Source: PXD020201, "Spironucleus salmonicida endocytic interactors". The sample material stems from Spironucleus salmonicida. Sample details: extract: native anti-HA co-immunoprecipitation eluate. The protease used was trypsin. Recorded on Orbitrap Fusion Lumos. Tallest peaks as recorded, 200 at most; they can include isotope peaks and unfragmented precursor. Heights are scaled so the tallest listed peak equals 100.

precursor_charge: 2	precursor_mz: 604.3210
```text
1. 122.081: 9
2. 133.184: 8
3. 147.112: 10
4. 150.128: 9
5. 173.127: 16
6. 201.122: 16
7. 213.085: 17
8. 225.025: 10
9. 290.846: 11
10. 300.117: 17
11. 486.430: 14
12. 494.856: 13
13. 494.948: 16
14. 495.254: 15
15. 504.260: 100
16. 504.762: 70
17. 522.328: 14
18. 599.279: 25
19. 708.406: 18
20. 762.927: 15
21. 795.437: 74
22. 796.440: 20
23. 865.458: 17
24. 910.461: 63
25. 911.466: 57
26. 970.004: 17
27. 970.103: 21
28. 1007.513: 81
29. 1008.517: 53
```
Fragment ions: 147.112 y1, 173.127 a2, 201.122 b2, 213.085 internal PD, 300.117 internal SPD, 495.254 y8-H2O 2+, 504.260 y8 2+, 504.762 y8 2+ isotope, 522.328 y4, 599.279 internal PDSWL, 708.406 y5, 795.437 y6, 796.440 y6 isotope, 910.461 y7, 911.466 y7 isotope, 1007.513 y8, 1008.517 y8 isotope
Candidate: LSPDSWLYVK (high, 99%)
Calculated mass: 1206.6285 Da | Precursor error: -0.9 ppm | Explained intensity: 81% | Residues whose order the peaks leave open: L1-S2, L7-V9